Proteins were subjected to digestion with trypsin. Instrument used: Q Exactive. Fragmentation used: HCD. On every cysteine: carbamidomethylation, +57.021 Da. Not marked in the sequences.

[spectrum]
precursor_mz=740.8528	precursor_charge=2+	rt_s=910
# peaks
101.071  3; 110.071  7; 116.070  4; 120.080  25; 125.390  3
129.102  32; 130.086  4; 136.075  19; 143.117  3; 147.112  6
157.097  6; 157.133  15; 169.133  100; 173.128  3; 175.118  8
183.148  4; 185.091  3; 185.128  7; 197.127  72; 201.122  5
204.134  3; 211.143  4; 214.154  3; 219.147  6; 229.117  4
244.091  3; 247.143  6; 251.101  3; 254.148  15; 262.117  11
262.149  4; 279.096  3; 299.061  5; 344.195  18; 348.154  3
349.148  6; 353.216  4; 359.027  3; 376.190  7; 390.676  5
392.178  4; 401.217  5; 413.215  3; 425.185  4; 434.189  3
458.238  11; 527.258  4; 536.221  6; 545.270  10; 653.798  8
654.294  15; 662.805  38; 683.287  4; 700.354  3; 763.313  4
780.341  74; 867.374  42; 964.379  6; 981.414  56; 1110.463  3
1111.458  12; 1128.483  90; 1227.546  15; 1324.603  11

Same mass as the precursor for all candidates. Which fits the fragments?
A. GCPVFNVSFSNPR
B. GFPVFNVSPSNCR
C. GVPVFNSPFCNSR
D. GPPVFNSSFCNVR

C, namely GVPVFNSPFCNSR.

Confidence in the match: 0.99
Assigned peaks: y1+ (175.118), y2+ (262.149), y3+ (376.190), y4+ (536.221), y5+ (683.287), y6+ (780.341), y6++ (390.676), y7+ (867.374), y7++ (434.189), y8+ (981.414), y9+ (1128.483), y10+ (1227.546), y11+ (1324.603), y11++ (662.805), b2+ (157.097), b3+ (254.148), b4+ (353.216), y6-NH3+ (763.313), y7-H2O++ (425.185), y8-NH3+ (964.379), y9-H2O+ (1110.463), y9-NH3+ (1111.458), y11-H2O++ (653.798), y11-NH3++ (654.294), a2+ (129.102), int. VP-CO (169.133), int. SP (185.091), int. VP (197.127), int. VF-CO (219.147), int. VF (247.143), int. FN (262.117), int. PVF (344.195), int. FNS (349.148), int. PVFN (458.238), int. PVFNS (545.270), imm(F) (120.080)